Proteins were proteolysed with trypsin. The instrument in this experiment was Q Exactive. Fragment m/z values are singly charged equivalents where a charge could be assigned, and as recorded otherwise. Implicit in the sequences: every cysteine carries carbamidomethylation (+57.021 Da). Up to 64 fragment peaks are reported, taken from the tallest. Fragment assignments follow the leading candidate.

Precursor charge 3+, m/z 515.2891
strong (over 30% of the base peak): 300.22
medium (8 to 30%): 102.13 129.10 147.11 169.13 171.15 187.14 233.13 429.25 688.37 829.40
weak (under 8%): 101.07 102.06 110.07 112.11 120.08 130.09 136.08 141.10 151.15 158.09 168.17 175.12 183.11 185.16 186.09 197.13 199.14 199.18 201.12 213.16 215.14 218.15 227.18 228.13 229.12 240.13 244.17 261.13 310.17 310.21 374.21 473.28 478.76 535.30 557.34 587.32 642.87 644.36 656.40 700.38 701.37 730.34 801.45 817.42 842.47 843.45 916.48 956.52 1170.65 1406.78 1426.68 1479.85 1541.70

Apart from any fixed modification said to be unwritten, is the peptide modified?
Yes. To report: oxidation on M1.

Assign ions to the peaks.
147.11 is y1; 218.15 is y2; 429.25 is y4; 557.34 is y5; 656.40 is y6; 842.47 is y8; 956.52 is y9; 478.76 is y9++; 535.30 is y10++; 1170.65 is y11; 261.13 is b2; 374.21 is b3; 129.10 is y1-H2O; 130.09 is y1-NH3; 201.12 is y2-NH3; 197.13 is b2-CH4SO; 310.21 is b3-CH4SO; 233.13 is a2; 102.06 is imm E

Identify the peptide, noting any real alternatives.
{"M[Oxidation]LITINGEVKPNAK": "99%"}

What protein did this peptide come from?
Galectin-3b isoform X1 (lgals3b, A0AC58HM56), residues 116 to 129.